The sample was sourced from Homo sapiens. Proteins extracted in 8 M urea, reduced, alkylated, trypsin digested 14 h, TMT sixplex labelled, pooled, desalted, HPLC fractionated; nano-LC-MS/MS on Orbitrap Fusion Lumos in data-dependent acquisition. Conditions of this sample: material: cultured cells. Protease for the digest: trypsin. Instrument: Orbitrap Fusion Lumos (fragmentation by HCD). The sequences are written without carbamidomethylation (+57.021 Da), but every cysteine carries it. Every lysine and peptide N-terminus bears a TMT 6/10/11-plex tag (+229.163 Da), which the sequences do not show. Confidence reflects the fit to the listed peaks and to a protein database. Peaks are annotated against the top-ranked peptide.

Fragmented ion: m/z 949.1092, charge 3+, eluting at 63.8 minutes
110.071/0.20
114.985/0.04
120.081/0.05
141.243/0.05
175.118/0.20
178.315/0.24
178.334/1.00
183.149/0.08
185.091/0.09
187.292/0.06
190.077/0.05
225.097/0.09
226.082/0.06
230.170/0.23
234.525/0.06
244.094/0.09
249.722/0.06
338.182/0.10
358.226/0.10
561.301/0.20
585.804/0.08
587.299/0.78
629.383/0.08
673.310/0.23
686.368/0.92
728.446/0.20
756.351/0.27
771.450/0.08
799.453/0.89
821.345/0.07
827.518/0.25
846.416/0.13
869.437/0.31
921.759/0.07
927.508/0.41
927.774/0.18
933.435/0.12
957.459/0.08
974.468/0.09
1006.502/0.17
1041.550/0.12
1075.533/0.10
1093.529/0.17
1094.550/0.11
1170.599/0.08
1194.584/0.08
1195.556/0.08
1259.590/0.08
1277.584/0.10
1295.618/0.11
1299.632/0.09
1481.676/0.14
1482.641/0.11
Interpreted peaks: -
Candidate: no confident match